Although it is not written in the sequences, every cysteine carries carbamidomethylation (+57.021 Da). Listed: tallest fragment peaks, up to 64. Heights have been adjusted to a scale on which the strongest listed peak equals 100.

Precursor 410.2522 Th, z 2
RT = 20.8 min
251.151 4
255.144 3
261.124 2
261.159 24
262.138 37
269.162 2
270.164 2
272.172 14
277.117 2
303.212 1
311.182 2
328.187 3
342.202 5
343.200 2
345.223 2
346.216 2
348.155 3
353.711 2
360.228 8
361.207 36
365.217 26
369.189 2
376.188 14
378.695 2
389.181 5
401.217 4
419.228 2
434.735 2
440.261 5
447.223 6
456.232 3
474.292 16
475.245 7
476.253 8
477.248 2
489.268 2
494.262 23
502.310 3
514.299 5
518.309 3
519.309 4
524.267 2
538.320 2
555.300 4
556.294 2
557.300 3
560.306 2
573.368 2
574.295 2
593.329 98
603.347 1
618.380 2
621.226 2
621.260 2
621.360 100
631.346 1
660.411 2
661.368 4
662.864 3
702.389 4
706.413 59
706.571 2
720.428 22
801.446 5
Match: VVFLVDK
Conf.: confident
Modified residues: none
Elemental formula: C40H66N8O10
Theoretical neutral mass: 818.4902 Da
Intensity explained: 37%
Bond coverage: 5 of 6
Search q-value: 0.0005
Protein: Gliding motility protein MglB (mglB, Q1DB03)
Protein positions: 30-36
Organism: Myxococcus xanthus
Observed mass: 818.490 Da
Residues the ladder does not order: D6-K7
What each peak is:
251.151 4 (none)
255.144 3 (none)
261.124 2 (none)
261.159 24 (none)
262.138 37 (y(2))
269.162 2 (none)
270.164 2 (none)
272.172 14 (none)
277.117 2 (none)
303.212 1 (none)
311.182 2 (y(5) 2+)
328.187 3 (internal LVD)
342.202 5 (none)
343.200 2 (y(3)-H2O)
345.223 2 (none)
346.216 2 (b(3))
348.155 3 (none)
353.711 2 (none)
360.228 8 (internal VFL)
361.207 36 (y(3))
365.217 26 (none)
369.189 2 (none)
376.188 14 (none)
378.695 2 (none)
389.181 5 (none)
401.217 4 (none)
419.228 2 (none)
434.735 2 (none)
440.261 5 (none)
447.223 6 (none)
456.232 3 (none)
474.292 16 (y(4))
475.245 7 (none)
476.253 8 (none)
477.248 2 (none)
489.268 2 (none)
494.262 23 (none)
502.310 3 (none)
514.299 5 (none)
518.309 3 (none)
519.309 4 (none)
524.267 2 (none)
538.320 2 (none)
555.300 4 (none)
556.294 2 (none)
557.300 3 (none)
560.306 2 (none)
573.368 2 (none)
574.295 2 (none)
593.329 98 (none)
603.347 1 (y(5)-H2O)
618.380 2 (none)
621.226 2 (none)
621.260 2 (none)
621.360 100 (y(5))
631.346 1 (none)
660.411 2 (none)
661.368 4 (none)
662.864 3 (none)
702.389 4 (none)
706.413 59 (none)
706.571 2 (none)
720.428 22 (y(6))
801.446 5 (none)

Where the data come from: Organism of origin: Myxococcus xanthus. The digesting enzyme was trypsin. For these measurements the instrument was Orbitrap Exploris 480 and fragmentation was done by HCD.